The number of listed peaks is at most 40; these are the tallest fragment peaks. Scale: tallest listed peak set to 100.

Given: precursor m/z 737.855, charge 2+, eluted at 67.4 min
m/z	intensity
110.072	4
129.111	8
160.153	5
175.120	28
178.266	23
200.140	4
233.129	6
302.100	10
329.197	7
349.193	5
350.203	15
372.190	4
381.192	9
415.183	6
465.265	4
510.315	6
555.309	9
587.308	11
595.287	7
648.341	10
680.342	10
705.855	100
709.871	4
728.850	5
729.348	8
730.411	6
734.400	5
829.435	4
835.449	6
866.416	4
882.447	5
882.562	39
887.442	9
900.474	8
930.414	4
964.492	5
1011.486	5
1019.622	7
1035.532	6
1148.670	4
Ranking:
#1 DADLLADEM[Oxidation]RPGR (confidence 0.99)
Mods: oxidation on M9; Formula: C59H99N19O23S; Monoisotopic mass: 1473.6882 Da; Intensity explained: 53%; Backbone bonds with an ion: 6 of 12; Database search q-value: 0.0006; Precursor neutral mass: 1473.695 Da; Order taken from the database: A2-D3, L5-D7, E8-R10, P11-G12
Assigned peaks: 705.855 is prec-CH4SO++, 175.120 is y1+, 587.308 is y10++, 302.100 is b3+, 648.341 is y12-CH4SO++, 680.342 is y12++, 381.192 is y6++, 555.309 is y10-CH4SO++, 729.348 is prec-NH3++, 329.197 is y3+, 415.183 is b4+, 728.850 is prec-H2O++, 349.193 is y6-CH4SO++, 930.414 is y8-NH3+, 372.190 is y6-H2O++

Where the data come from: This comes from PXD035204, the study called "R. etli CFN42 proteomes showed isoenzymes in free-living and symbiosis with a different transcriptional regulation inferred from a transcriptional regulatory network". In terms of species, the sample is from Rhizobium etli CFN 42. Sample details: strain: CFN42; material: bacteroids from root nodules; setting: symbiosis with Phaseolus vulgaris; time: 18 days post-inoculation. Peptides were generated by digestion with trypsin. The fragmentation method was HCD, and the measurements were made on LTQ.